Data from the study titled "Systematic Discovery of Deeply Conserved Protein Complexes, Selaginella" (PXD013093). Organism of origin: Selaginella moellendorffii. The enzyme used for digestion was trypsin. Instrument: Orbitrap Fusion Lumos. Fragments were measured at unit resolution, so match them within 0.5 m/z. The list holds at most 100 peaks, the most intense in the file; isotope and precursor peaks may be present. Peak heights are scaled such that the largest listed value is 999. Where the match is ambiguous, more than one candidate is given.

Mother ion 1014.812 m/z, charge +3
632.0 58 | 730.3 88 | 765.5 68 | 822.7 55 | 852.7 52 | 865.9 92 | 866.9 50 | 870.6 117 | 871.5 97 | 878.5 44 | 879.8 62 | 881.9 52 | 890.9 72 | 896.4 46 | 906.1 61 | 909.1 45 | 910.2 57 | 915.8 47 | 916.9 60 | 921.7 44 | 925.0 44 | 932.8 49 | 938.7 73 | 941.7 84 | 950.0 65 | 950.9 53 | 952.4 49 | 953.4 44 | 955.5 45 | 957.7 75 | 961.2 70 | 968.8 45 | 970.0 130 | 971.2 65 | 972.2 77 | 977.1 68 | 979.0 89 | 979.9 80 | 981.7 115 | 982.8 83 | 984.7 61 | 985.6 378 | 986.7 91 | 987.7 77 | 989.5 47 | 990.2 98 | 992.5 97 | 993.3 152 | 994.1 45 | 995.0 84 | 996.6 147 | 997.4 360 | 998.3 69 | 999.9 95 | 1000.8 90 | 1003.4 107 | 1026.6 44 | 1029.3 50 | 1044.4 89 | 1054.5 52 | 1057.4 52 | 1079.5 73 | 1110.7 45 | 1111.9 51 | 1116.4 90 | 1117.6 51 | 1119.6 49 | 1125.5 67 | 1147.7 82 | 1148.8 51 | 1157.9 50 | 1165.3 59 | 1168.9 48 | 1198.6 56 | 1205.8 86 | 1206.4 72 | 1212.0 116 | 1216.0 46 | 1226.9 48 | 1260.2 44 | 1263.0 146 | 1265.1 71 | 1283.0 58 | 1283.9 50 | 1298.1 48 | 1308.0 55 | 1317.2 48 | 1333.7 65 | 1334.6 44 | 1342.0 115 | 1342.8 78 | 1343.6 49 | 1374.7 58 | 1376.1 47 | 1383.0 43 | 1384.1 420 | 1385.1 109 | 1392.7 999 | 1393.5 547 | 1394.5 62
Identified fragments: b11 = 1147.7, b14++ = 730.3, b25++ = 1342.0, b17-H2O++ = 870.6, b11 M+1 = 1148.8
Peptide: GPLENLSDHLADPVANNAWAYATNFTPGS
Posterior probability: 90%
Theoretical neutral mass: 3041.4155 Da
Share of listed intensity explained: 5%
Bonds covered: 3 of 28
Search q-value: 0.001
Observed mass: 3041.414 Da
Order not fixed by the main ion series: G1-A11, D12-V14, A15-F25, T26-S29